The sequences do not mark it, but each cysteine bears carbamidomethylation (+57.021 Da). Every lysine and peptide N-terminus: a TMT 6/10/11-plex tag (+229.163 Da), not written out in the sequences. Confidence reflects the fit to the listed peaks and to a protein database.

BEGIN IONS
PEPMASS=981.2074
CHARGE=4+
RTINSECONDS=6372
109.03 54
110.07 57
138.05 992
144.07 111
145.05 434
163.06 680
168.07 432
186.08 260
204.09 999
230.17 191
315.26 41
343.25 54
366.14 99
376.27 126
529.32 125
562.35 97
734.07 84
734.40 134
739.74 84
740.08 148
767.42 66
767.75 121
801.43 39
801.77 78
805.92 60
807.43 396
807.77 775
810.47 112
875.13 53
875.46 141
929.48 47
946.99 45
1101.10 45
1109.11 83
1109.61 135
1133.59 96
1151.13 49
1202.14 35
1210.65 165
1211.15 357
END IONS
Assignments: 138.05 oxonium HexNAc fragment, 144.07 oxonium HexNAc fragment, 168.07 oxonium HexNAc-2H2O, 186.08 oxonium HexNAc-H2O, 204.09 oxonium HexNAc, 230.17 intact tag, 315.26 a1, 343.25 b1, 366.14 oxonium HexHexNAc, 376.27 y1, 529.32 b3, 562.35 y2, 739.74 Y0³⁺, 740.08 Y0³⁺ M+1, 807.43 Y1³⁺, 807.77 Y1³⁺ M+1, 810.47 y4, 875.13 Y2³⁺, 875.46 Y2³⁺ M+1, 929.48 y11-NH3²⁺, 1109.11 Y0²⁺, 1109.61 Y0²⁺ M+1, 1210.65 Y1²⁺, 1211.15 Y1²⁺ M+1
Best candidate: IADEKYN[+1702.5813]DTFWK with an M+2 precursor
Probability correct: 90%
Other candidates: -
Mods: an N-glycan of composition HexNAc2Hex8 on N7
Chemical formula: C159[13C]12H266N21[15N]3O78
Calculated mass: 3918.7899 Da
Matched intensity: 74%
Cleavages seen: 5 of 11
Measured neutral mass: 3920.800 Da (M+2 peak)
Residues whose order the peaks leave open: A2-D3, E4-D8, T9-F10

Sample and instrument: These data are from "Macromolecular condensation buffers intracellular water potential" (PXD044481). This one is from Mus musculus. Experimental condition: material: primary lung fibroblasts; tmt channels: control, hypoosmotic, hyperosmotic, low temperature, high temperature (duplicates) mixed in one run. The digest was prepared with trypsin. The instrument in this experiment was Q Exactive; ions were fragmented by HCD.